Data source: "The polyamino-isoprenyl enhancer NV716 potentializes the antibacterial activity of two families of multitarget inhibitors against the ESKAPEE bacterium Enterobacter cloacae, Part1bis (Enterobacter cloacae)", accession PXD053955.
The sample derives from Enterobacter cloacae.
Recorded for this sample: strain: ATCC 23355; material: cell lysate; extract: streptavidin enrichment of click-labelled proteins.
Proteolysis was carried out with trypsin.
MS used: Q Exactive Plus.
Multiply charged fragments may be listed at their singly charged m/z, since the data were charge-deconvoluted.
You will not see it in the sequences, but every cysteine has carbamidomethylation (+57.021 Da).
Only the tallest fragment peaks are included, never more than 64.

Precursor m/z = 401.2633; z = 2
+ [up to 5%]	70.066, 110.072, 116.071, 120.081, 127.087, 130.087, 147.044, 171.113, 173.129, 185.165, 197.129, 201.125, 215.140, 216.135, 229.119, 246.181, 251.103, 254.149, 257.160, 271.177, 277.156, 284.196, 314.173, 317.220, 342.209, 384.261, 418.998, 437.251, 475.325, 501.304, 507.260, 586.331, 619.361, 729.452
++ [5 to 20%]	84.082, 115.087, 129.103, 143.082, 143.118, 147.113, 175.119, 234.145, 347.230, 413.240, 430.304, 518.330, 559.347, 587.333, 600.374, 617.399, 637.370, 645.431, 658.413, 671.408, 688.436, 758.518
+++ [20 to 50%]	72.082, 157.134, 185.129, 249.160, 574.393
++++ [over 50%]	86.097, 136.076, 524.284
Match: LAVK[Carbamyl]LSK
Certainty: 0.90
Modifications: carbamylation on K4
Monoisotopic mass: 800.5120 Da
Error: +0.1 ppm
Intensity explained: 45%
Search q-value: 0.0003
Observed mass: 800.512 Da
Assignments: imm. L/I 86.097, imm. V 72.082, a2 157.134, b2 185.129, y6 688.436, y5 617.399, y3 347.230, y1-18 129.103, y1 147.113, y2 234.145, y6-17 671.408, y5-17 600.374, imm. K-17 84.082, y4 518.330, int. AV-28 143.118, int. AV 171.113, y1-17 130.087, int. VK[Carbamyl] 271.177, y4-17 501.304, int. LS-28 173.129, int. LS 201.125, b3 284.196, y2-18 216.135, int. VK[Carbamyl]L 384.261